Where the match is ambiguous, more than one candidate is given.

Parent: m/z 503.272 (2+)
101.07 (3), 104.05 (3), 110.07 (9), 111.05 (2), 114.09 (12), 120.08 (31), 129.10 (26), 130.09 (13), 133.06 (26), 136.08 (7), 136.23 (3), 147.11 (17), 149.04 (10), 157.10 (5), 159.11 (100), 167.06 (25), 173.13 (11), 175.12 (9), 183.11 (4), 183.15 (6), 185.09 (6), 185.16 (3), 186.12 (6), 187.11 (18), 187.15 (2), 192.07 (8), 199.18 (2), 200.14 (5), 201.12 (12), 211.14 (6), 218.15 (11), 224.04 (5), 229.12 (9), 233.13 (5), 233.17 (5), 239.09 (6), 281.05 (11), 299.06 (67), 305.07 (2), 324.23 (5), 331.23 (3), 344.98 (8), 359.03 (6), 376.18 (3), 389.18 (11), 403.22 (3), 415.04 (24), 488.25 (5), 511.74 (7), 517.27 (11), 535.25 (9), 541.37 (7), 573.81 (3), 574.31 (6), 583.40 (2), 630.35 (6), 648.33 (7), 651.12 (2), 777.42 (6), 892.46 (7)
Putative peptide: IDFLVENR
Assignment confidence: 80%
Other candidates: none found
Neutral mass: 1004.529 Da
What each peak is: 175.12 is y1, 517.27 is y4, 630.35 is y5, 777.42 is y6, 892.46 is y7, 229.12 is b2, 376.18 is b3, 201.12 is a2, 120.08 is imm. F

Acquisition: Species sampled: Bacillus subtilis subsp. subtilis str. 168. Conditions of this sample: strain: 168. Digestion protease: trypsin. Acquisition instrument: Q Exactive.